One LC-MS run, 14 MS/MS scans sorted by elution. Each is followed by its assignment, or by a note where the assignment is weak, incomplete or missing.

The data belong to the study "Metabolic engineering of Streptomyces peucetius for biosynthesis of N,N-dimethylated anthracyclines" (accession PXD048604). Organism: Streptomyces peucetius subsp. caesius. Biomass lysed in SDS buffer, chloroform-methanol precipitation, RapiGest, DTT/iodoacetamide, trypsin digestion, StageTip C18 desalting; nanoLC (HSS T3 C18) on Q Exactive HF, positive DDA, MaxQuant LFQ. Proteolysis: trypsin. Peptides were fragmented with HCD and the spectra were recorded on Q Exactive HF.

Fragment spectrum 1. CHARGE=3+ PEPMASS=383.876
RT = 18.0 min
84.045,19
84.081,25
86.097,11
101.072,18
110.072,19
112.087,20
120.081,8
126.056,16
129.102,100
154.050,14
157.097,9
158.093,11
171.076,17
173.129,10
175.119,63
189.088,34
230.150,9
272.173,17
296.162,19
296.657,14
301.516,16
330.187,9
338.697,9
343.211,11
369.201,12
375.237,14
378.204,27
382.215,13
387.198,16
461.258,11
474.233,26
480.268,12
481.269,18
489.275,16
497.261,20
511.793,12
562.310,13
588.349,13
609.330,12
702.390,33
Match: RTESPTFRR
Probability correct: 0.80
Assignments: 84.045 (imm. E-H2O); 112.087 (imm. R-NH3); 120.081 (imm. F); 158.093 (y1-NH3); 175.119 (y1); 330.187 (y5-NH3++); 338.697 (y5++); 378.204 (p-NH3+++); 382.215 (y6++); 387.198 (b3); 461.258 (y3-NH3); 474.233 (b4); 497.261 (y8++); 562.310 (y4-NH3)

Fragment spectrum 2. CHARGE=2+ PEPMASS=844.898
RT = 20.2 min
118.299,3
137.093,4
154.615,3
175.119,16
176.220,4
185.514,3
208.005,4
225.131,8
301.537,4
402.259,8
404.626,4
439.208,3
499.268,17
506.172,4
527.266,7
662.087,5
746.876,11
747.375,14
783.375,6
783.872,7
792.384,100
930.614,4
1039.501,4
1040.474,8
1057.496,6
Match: unidentified

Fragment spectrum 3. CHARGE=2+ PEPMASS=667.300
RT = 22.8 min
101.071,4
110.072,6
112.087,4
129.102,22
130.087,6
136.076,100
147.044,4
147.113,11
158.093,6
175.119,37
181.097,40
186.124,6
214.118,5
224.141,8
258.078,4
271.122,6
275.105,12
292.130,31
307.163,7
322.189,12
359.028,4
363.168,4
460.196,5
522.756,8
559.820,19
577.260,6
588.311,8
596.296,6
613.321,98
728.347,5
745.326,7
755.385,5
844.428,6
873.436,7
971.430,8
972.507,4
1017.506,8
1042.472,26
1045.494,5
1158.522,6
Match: none found

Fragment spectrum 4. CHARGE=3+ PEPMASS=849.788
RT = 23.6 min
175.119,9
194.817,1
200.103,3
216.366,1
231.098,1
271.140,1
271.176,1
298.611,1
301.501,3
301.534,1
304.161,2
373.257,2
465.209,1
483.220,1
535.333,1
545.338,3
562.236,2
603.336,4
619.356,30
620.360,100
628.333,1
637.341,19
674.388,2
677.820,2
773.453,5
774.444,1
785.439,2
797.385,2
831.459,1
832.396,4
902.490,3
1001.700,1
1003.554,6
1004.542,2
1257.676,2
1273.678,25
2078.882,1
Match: no confident match

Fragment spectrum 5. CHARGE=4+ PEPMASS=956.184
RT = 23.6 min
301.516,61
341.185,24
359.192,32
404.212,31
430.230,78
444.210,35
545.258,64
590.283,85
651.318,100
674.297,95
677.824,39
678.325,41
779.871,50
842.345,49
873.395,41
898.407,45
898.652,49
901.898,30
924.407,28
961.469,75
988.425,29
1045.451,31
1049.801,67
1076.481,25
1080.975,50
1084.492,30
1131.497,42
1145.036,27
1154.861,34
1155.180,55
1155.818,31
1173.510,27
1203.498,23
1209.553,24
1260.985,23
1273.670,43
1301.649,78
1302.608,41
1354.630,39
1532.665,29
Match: no confident match

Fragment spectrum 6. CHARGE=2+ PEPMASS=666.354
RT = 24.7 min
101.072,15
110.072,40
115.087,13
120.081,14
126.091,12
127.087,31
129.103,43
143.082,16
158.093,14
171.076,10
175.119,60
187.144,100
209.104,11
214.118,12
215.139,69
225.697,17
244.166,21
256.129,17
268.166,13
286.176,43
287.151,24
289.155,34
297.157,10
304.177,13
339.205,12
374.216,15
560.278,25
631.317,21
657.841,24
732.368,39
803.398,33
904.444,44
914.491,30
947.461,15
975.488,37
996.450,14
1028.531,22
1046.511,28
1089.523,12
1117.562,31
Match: FRNPGLAHTYR
Probability correct: 0.65
Assignments: 110.072 (imm. H); 120.081 (imm. F); 158.093 (y1-NH3); 175.119 (y1); 268.166 (PGL internal); 287.151 (b2-NH3); 304.177 (b2); 339.205 (PGLA internal); 657.841 (p-NH3++); 914.491 (y8); 1028.531 (y9)

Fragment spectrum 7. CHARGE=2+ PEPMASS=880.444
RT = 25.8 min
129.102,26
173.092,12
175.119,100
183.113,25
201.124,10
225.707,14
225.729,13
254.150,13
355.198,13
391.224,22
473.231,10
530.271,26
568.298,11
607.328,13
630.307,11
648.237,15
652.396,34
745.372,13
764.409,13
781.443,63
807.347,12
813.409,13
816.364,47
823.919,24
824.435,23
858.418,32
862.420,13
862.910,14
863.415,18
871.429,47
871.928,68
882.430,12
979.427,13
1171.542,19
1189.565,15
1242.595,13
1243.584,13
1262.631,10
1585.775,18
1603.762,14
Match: VTATQAEYDEAHLRR
Probability correct: 0.90
Assignments: 173.092 (TA internal); 175.119 (y1); 183.113 (b2-H2O); 201.124 (b2); 254.150 (b3-H2O); 355.198 (b4-H2O); 530.271 (y8++); 630.307 (y10++); 652.396 (y5); 764.409 (y6-NH3); 781.443 (y6); 871.429 (p-H2O++); 871.928 (p-NH3++); 979.427 (b9); 1171.542 (y9-NH3); 1242.595 (y10-NH3); 1585.775 (b14)

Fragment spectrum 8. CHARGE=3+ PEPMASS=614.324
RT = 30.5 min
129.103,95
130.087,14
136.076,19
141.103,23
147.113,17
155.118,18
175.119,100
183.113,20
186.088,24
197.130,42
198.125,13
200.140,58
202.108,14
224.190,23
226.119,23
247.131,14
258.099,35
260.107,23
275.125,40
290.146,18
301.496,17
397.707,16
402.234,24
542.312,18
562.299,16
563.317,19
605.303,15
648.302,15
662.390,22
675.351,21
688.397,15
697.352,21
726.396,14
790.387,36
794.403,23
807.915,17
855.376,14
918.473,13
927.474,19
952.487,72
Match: KTSFVVVGDNPGSKYDK
Probability correct: 0.85
Assignments: 129.103 (y1-H2O); 130.087 (y1-NH3); 136.076 (imm. Y); 147.113 (y1); 397.707 (y7++); 563.317 (b5); 662.390 (b6); 697.352 (y6); 794.403 (y7)

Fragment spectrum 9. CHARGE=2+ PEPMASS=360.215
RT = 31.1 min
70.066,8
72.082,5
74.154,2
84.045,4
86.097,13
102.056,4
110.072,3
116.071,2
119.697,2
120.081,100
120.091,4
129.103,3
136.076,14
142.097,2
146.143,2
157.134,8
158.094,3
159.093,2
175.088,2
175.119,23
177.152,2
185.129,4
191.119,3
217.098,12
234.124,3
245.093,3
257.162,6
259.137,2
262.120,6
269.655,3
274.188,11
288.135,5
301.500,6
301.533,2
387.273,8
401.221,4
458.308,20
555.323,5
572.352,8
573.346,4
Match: GGFALVR
Probability correct: 0.60
Assignments: 72.082 (imm. V); 86.097 (imm. L/I); 120.081 (imm. F); 157.134 (AL-CO internal); 158.094 (y1-NH3); 175.119 (y1); 185.129 (AL internal); 234.124 (a3); 257.162 (y2-NH3); 262.120 (b3); 274.188 (y2); 387.273 (y3); 458.308 (y4)

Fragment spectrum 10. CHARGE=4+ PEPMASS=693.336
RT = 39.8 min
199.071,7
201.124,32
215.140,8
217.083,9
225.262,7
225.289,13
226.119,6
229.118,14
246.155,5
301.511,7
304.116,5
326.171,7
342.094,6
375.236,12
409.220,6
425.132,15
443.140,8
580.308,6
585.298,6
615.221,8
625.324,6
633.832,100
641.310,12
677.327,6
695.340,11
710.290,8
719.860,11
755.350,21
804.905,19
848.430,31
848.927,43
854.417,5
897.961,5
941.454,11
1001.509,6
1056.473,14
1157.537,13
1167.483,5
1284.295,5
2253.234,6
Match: EDDTATIETVSGLGDPATHRETVAER
Probability correct: 0.60
Assignments: 217.083 (a2); 342.094 (b3-H2O); 443.140 (b4-H2O); 585.298 (y10++); 615.221 (b6-H2O); 625.324 (y11-NH3++); 633.832 (y11++); 719.860 (y13++); 804.905 (y15++); 848.430 (y16++); 848.927 (y16++ isotope); 897.961 (y17++)

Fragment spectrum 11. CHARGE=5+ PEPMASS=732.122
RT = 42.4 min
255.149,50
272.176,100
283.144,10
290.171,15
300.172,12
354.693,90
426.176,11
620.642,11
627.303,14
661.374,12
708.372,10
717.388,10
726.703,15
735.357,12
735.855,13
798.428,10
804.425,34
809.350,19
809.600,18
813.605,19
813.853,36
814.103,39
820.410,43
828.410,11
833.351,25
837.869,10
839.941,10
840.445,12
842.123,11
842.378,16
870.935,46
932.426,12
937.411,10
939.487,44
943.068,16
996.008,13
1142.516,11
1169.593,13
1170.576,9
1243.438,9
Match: not identified

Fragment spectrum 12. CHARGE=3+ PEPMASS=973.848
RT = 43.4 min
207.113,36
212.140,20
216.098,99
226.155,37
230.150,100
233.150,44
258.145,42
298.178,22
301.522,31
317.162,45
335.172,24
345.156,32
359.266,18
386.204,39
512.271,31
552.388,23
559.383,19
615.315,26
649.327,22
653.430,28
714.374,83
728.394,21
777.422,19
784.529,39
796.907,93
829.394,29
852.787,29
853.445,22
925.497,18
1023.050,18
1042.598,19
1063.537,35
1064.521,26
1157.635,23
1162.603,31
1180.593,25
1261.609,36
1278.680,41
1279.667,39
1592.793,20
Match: no reliable match

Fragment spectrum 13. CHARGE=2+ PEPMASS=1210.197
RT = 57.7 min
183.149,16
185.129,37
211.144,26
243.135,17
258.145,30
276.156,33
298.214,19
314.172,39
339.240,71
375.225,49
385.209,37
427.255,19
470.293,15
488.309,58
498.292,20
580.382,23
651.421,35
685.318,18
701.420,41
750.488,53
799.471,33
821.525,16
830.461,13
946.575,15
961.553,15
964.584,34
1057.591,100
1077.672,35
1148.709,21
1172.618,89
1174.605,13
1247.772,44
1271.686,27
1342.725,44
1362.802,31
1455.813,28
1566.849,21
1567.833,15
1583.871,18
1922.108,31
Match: unidentified

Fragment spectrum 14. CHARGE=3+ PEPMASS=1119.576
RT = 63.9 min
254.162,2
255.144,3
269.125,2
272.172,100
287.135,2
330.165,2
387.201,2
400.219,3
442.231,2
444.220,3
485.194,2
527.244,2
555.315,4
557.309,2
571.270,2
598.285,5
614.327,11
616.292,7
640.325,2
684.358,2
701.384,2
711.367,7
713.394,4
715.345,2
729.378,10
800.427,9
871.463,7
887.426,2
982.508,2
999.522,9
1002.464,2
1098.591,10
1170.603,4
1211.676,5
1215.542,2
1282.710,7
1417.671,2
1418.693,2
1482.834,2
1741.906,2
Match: unidentified